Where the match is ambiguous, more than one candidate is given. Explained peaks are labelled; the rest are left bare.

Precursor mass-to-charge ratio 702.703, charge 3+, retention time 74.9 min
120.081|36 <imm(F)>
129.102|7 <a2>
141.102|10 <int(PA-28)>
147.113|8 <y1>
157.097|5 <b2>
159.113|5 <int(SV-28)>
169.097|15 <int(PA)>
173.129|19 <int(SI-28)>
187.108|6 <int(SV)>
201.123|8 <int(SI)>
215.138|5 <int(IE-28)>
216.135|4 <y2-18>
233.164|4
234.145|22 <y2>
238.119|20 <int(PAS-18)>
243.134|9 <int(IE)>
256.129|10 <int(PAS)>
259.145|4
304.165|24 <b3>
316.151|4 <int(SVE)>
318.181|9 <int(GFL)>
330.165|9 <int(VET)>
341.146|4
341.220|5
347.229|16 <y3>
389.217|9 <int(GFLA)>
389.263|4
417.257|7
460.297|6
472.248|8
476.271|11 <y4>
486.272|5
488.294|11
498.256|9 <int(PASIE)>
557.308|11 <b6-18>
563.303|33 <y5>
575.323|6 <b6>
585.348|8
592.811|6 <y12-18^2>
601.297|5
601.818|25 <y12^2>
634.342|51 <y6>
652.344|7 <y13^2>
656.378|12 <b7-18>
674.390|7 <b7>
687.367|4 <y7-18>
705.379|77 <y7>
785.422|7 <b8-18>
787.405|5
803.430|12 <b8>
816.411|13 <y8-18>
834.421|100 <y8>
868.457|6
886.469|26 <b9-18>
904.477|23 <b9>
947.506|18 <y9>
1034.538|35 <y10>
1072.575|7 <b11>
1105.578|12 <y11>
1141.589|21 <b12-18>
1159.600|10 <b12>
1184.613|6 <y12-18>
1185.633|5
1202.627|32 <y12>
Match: VGFLASVETPASIEAASELSK
Certainty: very strong
PTMs: none
Calculated monoisotopic mass: 2105.0892 Da
Intensity explained: 91%
Bond coverage: 17 of 20
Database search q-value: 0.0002
From protein: Catalase B (catB, Q877A8)
Position in protein: 570-590
Measured neutral mass: 2105.087 Da
Order not fixed by the main ion series: V1-G2, L4-S6

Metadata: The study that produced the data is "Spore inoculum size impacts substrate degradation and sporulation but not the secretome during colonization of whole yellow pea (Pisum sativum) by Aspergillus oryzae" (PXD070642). The study's record names Lathyrus oleraceus and Aspergillus oryzae RIB40. Experimental condition: material: aqueous extract of colonized pea; time: 7 days; medium: whole yellow pea (solid-state fermentation). Digestion was done with trypsin. Which instrument? Orbitrap Exploris 480.